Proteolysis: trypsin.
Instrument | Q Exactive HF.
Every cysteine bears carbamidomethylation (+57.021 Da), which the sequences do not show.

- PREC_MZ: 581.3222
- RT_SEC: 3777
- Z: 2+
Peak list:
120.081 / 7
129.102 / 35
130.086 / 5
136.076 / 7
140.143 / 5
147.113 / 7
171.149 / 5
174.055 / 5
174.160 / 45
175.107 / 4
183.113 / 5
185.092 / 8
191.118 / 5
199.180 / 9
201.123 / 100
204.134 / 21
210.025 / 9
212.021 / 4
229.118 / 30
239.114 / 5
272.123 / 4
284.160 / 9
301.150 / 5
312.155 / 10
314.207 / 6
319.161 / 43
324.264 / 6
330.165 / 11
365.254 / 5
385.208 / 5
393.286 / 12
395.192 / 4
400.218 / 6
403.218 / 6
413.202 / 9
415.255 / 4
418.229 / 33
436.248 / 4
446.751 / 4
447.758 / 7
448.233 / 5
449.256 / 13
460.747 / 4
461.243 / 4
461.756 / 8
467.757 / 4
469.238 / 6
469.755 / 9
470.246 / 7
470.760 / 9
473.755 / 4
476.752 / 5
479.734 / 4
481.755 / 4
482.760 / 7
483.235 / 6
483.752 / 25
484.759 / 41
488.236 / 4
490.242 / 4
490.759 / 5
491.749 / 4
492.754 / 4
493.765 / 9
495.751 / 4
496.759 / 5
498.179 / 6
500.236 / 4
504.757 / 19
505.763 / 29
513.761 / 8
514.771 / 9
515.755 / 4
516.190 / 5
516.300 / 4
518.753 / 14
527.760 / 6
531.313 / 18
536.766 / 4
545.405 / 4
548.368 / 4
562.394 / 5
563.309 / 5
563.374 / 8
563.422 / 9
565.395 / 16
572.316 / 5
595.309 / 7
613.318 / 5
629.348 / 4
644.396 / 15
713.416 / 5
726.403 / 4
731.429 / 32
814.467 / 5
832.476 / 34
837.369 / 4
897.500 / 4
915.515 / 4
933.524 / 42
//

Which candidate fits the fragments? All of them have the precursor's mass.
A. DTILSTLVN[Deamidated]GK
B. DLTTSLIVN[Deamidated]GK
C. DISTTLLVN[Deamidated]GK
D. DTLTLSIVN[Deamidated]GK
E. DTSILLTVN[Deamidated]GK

Option B.

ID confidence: confident, 99%
Labelled peaks:
m/z 129.10: y1-H2O
m/z 130.09: y1-NH3
m/z 147.11: y1
m/z 201.12: a2
m/z 204.13: y2
m/z 229.12: b2
m/z 272.12: internal VN[Deamidated]G
m/z 301.15: y3-H2O
m/z 312.16: b3-H2O
m/z 314.21: internal SLI
m/z 319.16: y3
m/z 330.17: b3
m/z 385.21: internal IVN[Deamidated]G
m/z 400.22: y4-H2O
m/z 403.22: internal LTTS
m/z 413.20: b4-H2O
m/z 415.26: internal TSLI
m/z 418.23: y4
m/z 500.24: b5-H2O
m/z 531.31: y5
m/z 572.32: prec-H2O++
m/z 613.32: b6-H2O
m/z 644.40: y6
m/z 713.42: y7-H2O
m/z 726.40: b7-H2O
m/z 731.43: y7
m/z 814.47: y8-H2O
m/z 832.48: y8
m/z 915.52: y9-H2O
m/z 933.52: y9